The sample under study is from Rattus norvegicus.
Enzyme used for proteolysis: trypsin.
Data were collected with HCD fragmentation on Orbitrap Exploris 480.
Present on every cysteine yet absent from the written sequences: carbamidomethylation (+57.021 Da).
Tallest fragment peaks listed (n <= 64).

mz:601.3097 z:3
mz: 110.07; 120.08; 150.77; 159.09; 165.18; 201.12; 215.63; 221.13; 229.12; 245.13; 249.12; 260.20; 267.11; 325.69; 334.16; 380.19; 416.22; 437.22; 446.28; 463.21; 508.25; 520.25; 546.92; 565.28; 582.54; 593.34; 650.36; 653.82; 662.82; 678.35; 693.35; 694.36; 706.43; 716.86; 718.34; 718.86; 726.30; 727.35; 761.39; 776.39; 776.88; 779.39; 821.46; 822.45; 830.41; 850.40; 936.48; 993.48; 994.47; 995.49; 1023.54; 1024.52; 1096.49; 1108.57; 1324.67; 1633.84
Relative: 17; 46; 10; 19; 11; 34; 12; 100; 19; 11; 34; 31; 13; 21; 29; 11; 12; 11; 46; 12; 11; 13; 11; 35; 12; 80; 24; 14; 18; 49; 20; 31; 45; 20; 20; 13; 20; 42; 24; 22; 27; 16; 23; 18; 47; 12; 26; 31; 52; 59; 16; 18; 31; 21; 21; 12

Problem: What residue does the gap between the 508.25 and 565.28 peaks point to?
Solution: The gap comes to 57.03. The residue that fits is glycine (G), residue mass 57.02.

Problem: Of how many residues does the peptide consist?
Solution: Residue count: 16.

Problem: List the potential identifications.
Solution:
- GALEHGITSDDIFWLK 0.99

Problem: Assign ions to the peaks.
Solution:
110.07 → immonium H
120.08 → immonium F
159.09 → immonium W
260.20 → y2
380.19 → internal-LEH
437.22 → internal-LEHG
446.28 → y3
508.25 → b5
565.28 → b6
593.34 → y4
650.36 → a7
678.35 → b7
706.43 → y5
761.39 → b8-H2O
779.39 → b8
821.46 → y6
936.48 → y7
1096.49 → b11

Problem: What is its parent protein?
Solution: Thioredoxin reductase 2, mitochondrial (Txnrd2, Q9Z0J5), residues 202 to 217.

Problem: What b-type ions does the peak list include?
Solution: b5, b6, b7, b8 and b11.

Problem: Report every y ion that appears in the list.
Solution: y2, y3, y4, y5, y6 and y7.

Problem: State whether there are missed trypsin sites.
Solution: Count: 0.